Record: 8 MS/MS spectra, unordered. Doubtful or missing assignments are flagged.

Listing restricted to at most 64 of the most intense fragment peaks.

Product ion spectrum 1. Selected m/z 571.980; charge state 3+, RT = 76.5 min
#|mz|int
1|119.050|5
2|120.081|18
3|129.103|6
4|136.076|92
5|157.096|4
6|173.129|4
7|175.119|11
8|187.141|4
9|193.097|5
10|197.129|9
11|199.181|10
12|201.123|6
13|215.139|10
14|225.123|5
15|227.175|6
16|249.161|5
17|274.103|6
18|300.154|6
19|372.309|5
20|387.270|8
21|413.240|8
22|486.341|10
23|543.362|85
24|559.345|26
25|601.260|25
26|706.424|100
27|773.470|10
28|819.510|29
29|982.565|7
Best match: ELDGFGLYLYGVVLR [99%]
Mods: none; Formula: C82H124N18O22; Calculated monoisotopic mass: 1712.9138 Da
Peak assignments: 175.119 = y1 | 387.270 = y3 | 486.341 = y4 | 543.362 = y5 | 706.424 = y6 | 819.510 = y7 | 982.565 = y8 | 225.123 = b2-H2O | 601.260 = b6-H2O | 215.139 = a2 | 129.103 = int GV-CO | 157.096 = int GV | 120.081 = F immonium | 136.076 = Y immonium

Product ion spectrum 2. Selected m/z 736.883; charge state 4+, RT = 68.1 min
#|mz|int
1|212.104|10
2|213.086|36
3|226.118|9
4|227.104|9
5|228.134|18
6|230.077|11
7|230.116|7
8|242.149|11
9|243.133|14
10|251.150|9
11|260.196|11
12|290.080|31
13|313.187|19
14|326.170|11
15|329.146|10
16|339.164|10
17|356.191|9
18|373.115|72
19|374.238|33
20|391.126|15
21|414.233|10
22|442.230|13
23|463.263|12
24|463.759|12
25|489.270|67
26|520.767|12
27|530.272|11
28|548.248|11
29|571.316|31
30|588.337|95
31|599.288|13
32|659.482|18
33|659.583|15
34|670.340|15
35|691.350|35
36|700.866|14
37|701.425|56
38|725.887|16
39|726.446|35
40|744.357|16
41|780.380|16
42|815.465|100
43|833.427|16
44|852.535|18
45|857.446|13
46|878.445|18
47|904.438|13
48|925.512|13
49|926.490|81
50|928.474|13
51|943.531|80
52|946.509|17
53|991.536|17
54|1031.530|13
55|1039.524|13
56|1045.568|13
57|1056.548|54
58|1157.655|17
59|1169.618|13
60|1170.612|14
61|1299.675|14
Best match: AIQTEKEQQIETVC[+57.0215]ETIQNLVDNIK [99%]
Mods: carbamidomethylation on C14; Formula: C124H210N34O46S; Calculated monoisotopic mass: 2943.4859 Da
Peak assignments: 260.196 = y2 | 374.238 = y3 | 489.270 = y4 | 588.337 = y5 | 701.425 = y6 | 815.465 = y7 | 943.531 = y8 | 1157.655 = y10 | 313.187 = b3 | 414.233 = b4 | 928.474 = b8 | 1056.548 = b9 | 1169.618 = b10 | 571.316 = y5-NH3 | 925.512 = y8-H2O | 926.490 = y8-NH3 | 463.263 = y8-H2O++ | 463.759 = y8-NH3++ | 1039.524 = b9-NH3 | 691.350 = b12-H2O++ | 212.104 = int QT-H2O | 228.134 = int NL | 230.077 = int DN | 230.116 = int QT | 242.149 = int IQ | 243.133 = int IE | 290.080 = int C[+57.0215]E | 329.146 = int VDN | 356.191 = int IQN | 391.126 = int C[+57.0215]ET | 442.230 = int NLVD | 1170.612 = b10 isotope

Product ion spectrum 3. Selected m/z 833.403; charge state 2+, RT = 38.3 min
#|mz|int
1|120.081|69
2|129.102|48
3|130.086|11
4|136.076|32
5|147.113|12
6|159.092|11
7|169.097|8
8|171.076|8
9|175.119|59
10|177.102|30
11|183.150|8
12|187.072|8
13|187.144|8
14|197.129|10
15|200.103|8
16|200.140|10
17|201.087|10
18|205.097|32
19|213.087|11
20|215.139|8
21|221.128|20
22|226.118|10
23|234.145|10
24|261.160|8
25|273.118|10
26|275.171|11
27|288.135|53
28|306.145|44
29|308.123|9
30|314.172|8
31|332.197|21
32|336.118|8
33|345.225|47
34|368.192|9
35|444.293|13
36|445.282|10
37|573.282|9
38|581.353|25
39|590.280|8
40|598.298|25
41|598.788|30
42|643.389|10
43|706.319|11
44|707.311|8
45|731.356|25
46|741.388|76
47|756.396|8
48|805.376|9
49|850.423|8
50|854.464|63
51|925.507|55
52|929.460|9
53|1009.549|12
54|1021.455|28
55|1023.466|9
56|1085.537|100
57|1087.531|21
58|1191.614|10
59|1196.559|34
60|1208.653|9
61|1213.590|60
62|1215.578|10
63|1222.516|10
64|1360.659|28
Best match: GFTFQC[+57.0215]AIC[+57.0215]HVAVR [99%]
Mods: carbamidomethylation on C6 and carbamidomethylation on C9; Formula: C73H112N22O19S2; Calculated monoisotopic mass: 1664.7916 Da
Peak assignments: 175.119 = y1 | 345.225 = y3 | 444.293 = y4 | 581.353 = y5 | 741.388 = y6 | 854.464 = y7 | 925.507 = y8 | 1085.537 = y9 | 1213.590 = y10 | 1360.659 = y11 | 731.356 = y12++ | 205.097 = b2 | 306.145 = b3 | 1222.516 = b10 | 1196.559 = y10-NH3 | 598.788 = y10-NH3++ | 288.135 = b3-H2O | 177.102 = a2 | 120.081 = F immonium

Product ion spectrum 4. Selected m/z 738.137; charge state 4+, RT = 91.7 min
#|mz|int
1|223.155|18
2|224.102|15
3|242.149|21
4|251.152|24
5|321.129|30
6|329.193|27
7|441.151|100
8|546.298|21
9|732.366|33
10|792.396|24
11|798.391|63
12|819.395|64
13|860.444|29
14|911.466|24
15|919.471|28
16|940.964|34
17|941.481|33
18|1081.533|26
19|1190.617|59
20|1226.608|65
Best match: IQDALSTVLQYAEDVLSGKVSADNTVGR [60%]
Peak assignments: 546.298 = y5 | 732.366 = y7 | 819.395 = y8 | 1190.617 = y12 | 940.964 = y18++ | 242.149 = b2

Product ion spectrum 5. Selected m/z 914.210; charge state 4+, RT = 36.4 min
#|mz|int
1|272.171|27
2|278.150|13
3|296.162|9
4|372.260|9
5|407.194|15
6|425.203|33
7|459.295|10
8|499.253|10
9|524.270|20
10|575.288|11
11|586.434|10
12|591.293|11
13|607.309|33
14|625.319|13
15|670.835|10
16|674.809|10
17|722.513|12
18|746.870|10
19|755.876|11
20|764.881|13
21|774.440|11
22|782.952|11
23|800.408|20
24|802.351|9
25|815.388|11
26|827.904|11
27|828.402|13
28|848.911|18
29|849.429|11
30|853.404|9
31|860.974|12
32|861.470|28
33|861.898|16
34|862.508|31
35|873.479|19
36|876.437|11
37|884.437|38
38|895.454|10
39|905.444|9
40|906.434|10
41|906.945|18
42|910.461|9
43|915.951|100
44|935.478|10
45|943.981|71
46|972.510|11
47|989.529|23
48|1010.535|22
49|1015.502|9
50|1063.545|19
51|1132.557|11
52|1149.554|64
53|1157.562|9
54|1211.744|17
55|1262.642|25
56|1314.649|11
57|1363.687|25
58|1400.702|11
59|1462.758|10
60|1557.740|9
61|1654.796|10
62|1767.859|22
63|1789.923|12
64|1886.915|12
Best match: LPSNSLGFTATHNTSPAAPPTEVTIC[+57.0215]QSSEVSKPK [90%]
Mods: carbamidomethylation on C26; Formula: C157H253N43O55S; Calculated monoisotopic mass: 3652.8043 Da
Peak assignments: 372.260 = y3 | 459.295 = y4 | 774.440 = y7 | 861.470 = y8 | 989.529 = y9 | 1149.554 = y10 | 575.288 = y10++ | 1262.642 = y11 | 1363.687 = y12 | 1462.758 = y13 | 1789.923 = y16 | 895.454 = y16++ | 943.981 = y17++ | 1063.545 = y20++ | 499.253 = b5 | 670.835 = b13++ | 764.881 = b15++ | 848.911 = b17++ | 1767.859 = b18 | 884.437 = b18++ | 972.510 = y9-NH3 | 935.478 = y17-NH3++ | 755.876 = b15-H2O++ | 278.150 = int PPT-H2O | 296.162 = int PPT | 425.203 = int PPTE | 524.270 = int PPTEV | 625.319 = int PPTEVT

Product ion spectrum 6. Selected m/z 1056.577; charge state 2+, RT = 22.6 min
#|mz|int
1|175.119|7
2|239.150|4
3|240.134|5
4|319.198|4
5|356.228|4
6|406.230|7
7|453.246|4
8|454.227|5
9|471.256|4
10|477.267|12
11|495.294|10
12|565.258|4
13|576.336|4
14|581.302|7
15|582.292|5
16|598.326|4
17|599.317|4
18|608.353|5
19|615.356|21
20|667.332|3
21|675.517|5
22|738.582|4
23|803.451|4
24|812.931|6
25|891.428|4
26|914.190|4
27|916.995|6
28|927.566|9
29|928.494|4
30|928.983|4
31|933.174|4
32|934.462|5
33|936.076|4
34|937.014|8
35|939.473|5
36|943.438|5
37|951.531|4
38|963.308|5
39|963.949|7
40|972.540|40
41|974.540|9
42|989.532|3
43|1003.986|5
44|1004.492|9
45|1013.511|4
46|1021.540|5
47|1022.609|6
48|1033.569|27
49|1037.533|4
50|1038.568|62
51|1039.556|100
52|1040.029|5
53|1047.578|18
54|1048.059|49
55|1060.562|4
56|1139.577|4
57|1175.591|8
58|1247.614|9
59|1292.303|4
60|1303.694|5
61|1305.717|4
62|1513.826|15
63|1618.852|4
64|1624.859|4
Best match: QKVDQPLKDQENLVASTAK [90%]
Mods: none; Formula: C90H154N26O32; Calculated monoisotopic mass: 2111.1222 Da
Peak assignments: 319.198 = y3 | 406.230 = y4 | 477.267 = y5 | 576.336 = y6 | 1060.562 = y10 | 1175.591 = y11 | 1303.694 = y12 | 1513.826 = y14 | 928.494 = y17++ | 356.228 = b3 | 471.256 = b4 | 599.317 = b5 | 1624.859 = y15-NH3 | 812.931 = y15-NH3++ | 239.150 = b2-H2O | 240.134 = b2-NH3 | 453.246 = b4-H2O | 454.227 = b4-NH3 | 581.302 = b5-H2O | 582.292 = b5-NH3 | 1618.852 = b14-NH3 | 1048.059 = parent-NH3++

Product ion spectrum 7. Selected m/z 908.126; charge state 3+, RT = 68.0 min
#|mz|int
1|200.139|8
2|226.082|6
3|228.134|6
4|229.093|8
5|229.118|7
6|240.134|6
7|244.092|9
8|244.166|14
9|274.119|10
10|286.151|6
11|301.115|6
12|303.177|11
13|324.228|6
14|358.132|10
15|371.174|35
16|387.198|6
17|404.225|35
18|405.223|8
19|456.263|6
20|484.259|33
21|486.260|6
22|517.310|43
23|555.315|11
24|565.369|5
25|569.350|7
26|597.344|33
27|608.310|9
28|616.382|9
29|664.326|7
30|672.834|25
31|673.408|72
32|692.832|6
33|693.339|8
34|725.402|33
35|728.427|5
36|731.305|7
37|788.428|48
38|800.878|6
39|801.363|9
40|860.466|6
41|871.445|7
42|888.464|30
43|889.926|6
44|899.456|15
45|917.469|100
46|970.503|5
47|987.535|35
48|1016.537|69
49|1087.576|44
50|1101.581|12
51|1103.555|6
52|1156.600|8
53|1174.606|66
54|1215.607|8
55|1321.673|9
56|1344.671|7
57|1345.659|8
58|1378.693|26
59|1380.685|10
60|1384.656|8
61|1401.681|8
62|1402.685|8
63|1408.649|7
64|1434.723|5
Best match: C[+57.0215]PLLIQYVNNEGFSAVEDGVLTQR [99%]
Mods: carbamidomethylation on C1; Formula: C119H188N32O39S; Calculated monoisotopic mass: 2721.3432 Da
Peak assignments: 303.177 = y2 | 404.225 = y3 | 517.310 = y4 | 616.382 = y5 | 788.428 = y7 | 917.469 = y8 | 1016.537 = y9 | 1087.576 = y10 | 1174.606 = y11 | 1321.673 = y12 | 1378.693 = y13 | 371.174 = b3 | 484.259 = b4 | 597.344 = b5 | 725.402 = b6 | 888.464 = b7 | 987.535 = b8 | 1101.581 = b9 | 1344.671 = b11 | 1401.681 = b12 | 286.151 = y2-NH3 | 387.198 = y3-NH3 | 899.456 = y8-H2O | 1156.600 = y11-H2O | 871.445 = b7-NH3 | 970.503 = b8-NH3 | 1384.656 = b12-NH3 | 456.263 = a4 | 569.350 = a5 | 860.466 = a7 | 226.082 = int NE-H2O | 229.093 = int NN | 229.118 = int VE | 244.092 = int NE | 301.115 = int NEG | 324.228 = int PLL | 565.369 = int PLLIQ | 1402.685 = b12 isotope

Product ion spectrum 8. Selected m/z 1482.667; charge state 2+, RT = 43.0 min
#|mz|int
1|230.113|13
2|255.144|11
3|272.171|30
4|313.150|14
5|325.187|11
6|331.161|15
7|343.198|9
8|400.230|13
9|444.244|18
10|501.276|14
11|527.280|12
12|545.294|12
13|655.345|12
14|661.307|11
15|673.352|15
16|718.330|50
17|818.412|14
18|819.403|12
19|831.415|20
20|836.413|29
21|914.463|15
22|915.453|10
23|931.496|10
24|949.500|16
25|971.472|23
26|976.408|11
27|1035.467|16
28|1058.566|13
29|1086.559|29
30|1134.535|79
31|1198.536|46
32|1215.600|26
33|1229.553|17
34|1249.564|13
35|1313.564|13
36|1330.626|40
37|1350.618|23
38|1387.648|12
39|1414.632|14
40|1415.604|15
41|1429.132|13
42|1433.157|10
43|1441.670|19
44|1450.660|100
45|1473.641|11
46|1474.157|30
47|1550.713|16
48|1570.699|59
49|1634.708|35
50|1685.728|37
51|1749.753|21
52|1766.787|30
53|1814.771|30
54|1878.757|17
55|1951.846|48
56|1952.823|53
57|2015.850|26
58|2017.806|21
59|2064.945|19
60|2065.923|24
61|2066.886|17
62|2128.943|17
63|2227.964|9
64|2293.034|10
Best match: TTQLTQYLHEDGYTDYGM[+15.9949]IGC[+57.0215]TQPR [99%]
Mods: oxidation on M18 and carbamidomethylation on C21; Formula: C126H190N34O45S2; Calculated monoisotopic mass: 2963.3066 Da
Peak assignments: 272.171 = y2 | 400.230 = y3 | 501.276 = y4 | 661.307 = y5 | 718.330 = y6 | 831.415 = y7 | 1035.467 = y9 | 1198.536 = y10 | 1313.564 = y11 | 1634.708 = y14 | 1878.757 = y16 | 331.161 = b3 | 444.244 = b4 | 545.294 = b5 | 673.352 = b6 | 836.413 = b7 | 949.500 = b8 | 1086.559 = b9 | 1215.600 = b10 | 1330.626 = b11 | 1387.648 = b12 | 1550.713 = b13 | 1766.787 = b15 | 255.144 = y2-NH3 | 971.472 = y9-CH4SO | 1134.535 = y10-CH4SO | 1249.564 = y11-CH4SO | 1350.618 = y12-CH4SO | 1570.699 = y14-CH4SO | 1685.728 = y15-CH4SO | 1814.771 = y16-CH4SO | 2227.964 = y19-CH4SO | 313.150 = b3-H2O | 527.280 = b5-H2O | 655.345 = b6-H2O | 818.412 = b7-H2O | 931.496 = b8-H2O | 1058.566 = a9 | 1450.660 = parent-CH4SO++ | 1473.641 = parent-H2O++ | 1474.157 = parent-NH3++ | 230.113 = int TQ | 325.187 = int TQL-H2O | 343.198 = int TQL

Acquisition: The sample analysed here came from Homo sapiens. Sample details: strain: HEK293T; material: cells; treatment: paclitaxel (mitotic arrest); time: mitosis; medium: DMEM with 10% fetal bovine serum; extract: anti-FLAG immunoprecipitation, in-gel digest. The peptides result from digestion with trypsin. Note that the data were acquired on Q Exactive HF with HCD fragmentation.